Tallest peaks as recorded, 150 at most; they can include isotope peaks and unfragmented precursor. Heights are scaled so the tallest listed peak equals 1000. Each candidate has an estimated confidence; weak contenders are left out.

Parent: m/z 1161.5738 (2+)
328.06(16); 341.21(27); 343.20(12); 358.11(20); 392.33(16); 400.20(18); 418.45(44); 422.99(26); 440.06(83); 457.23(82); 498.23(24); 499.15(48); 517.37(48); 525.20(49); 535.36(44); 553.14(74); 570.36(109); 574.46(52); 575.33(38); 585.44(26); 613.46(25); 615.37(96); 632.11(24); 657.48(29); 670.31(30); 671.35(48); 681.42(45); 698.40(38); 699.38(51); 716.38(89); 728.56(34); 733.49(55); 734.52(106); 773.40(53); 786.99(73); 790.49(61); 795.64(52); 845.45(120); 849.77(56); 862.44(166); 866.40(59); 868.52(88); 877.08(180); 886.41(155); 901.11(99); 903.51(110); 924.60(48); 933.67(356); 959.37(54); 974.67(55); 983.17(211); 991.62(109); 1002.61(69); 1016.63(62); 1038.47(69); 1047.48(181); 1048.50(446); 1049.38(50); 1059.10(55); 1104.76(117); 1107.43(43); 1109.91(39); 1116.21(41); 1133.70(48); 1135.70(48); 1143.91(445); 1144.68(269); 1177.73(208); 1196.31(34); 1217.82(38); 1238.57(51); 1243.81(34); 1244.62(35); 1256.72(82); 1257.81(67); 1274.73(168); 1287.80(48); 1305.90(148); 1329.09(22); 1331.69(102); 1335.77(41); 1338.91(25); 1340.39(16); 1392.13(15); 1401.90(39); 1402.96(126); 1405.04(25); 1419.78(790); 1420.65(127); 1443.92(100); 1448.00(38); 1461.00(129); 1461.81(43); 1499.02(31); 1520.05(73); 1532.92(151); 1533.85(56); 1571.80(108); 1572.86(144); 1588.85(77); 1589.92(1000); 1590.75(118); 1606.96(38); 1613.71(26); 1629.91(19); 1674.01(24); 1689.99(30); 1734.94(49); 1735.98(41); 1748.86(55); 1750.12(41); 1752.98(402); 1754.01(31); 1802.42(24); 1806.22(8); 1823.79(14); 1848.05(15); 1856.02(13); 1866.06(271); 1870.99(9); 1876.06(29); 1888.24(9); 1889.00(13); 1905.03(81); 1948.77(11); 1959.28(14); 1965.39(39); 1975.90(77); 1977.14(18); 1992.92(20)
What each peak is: 418.45 is y4 | 517.37 is y5 | 574.46 is y6 | 734.52 is y7 | 862.44 is y8 | 991.62 is y9 | 1048.50 is y10 | 1177.73 is y11 | 1305.90 is y12 | 1419.78 is y13 | 1532.92 is y14 | 1589.92 is y15 | 1752.98 is y16 | 877.08 is y16^2+ | 1866.06 is y17 | 933.67 is y17^2+ | 983.17 is y18^2+ | 1104.76 is y20^2+ | 358.11 is b3 | 457.23 is b4 | 570.36 is b5 | 733.49 is b6 | 790.49 is b7 | 903.51 is b8 | 1274.73 is b11 | 1331.69 is b12 | 1588.85 is b14 | 1748.86 is b15 | 1905.03 is b17 | 1975.90 is b18 | 845.45 is y8-NH3 | 1287.80 is y12-H2O | 1572.86 is y15-NH3 | 1734.94 is y16-H2O | 1848.05 is y17-H2O | 341.21 is b3-NH3 | 716.38 is b6-NH3 | 773.40 is b7-NH3 | 886.41 is b8-NH3 | 1256.72 is b11-H2O | 1571.80 is b14-NH3 | 1049.38 is y10 isotope | 1420.65 is y13 isotope | 1533.85 is y14 isotope | 1590.75 is y15 isotope | 1754.01 is y16 isotope
Best candidate: NNEVLYGINKEGEQC[Carbamidomethyl]GVASLK
Reliability: 99%
Alternative assignments: none
Modified residues: carbamidomethylation on C15
Calculated mass: 2321.1322 Da
Matched intensity: 62%
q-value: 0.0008
Measured neutral mass: 2321.133 Da

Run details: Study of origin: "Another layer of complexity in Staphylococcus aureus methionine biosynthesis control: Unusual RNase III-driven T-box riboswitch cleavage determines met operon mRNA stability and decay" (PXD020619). Taxon: Staphylococcus aureus subsp. aureus str. Newman. Sample details: strain: Newman; material: cells; medium: chemically defined medium without methionine; treatment: methionine addition after methionine deprivation; dose: 10 mM methionine. Digestion of the proteins employed trypsin. Low-resolution MS/MS; allow 0.5 m/z on fragment masses.